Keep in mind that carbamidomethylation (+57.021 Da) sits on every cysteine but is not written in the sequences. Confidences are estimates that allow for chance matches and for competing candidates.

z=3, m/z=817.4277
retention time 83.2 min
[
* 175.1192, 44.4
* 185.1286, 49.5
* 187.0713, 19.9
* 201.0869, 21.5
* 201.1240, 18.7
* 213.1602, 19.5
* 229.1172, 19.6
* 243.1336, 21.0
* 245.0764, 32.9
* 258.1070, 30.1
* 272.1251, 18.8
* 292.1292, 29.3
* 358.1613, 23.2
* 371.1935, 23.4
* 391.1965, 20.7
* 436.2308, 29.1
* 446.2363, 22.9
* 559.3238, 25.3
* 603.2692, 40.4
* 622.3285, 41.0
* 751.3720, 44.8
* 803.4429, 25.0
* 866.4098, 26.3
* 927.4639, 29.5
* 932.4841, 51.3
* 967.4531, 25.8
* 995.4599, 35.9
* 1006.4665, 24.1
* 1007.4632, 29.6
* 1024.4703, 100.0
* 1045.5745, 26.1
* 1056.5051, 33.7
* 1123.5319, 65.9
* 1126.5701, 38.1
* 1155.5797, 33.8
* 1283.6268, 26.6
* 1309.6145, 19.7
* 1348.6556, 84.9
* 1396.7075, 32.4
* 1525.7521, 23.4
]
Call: IAEAADILQELQVETFGSMEKK
Confidence in the match: fairly confident
Lower-ranked matches: none close
Chemical formula: C107H176N26O37S
Calculated monoisotopic mass: 2449.2410 Da
Precursor error: +8.2 ppm
Matched intensity: 28%
Bond coverage: 8 of 21
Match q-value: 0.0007
Protein match: PCI domain-containing protein (DPMN_026575, A0A9D4LRE2)
Observed mass: 2449.261 Da
Labelled peaks: [(185.13, "b2"), (622.33, "y5"), (1155.58, "y10"), (1056.51, "y9"), (1396.71, "y12"), (258.11, "internal-AAD"), (927.46, "y8"), (292.13, "internal-FGS"), (1283.63, "y11"), (1525.75, "y13"), (371.19, "internal-LQE"), (272.13, "internal-AEA")]
Probably mixed in: EADELFAAGEYQVGTDESVFNR/3 at m/z 816.37, with y1 175.12, b2 201.09, y3 436.23, y6 751.37, y8 967.45, y9 1024.47, y10 1123.53

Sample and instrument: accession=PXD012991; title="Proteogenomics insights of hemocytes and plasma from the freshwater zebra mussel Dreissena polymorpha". The biological source of the sample is Dreissena polymorpha. enzyme=trypsin. Instrument of acquisition: Q Exactive.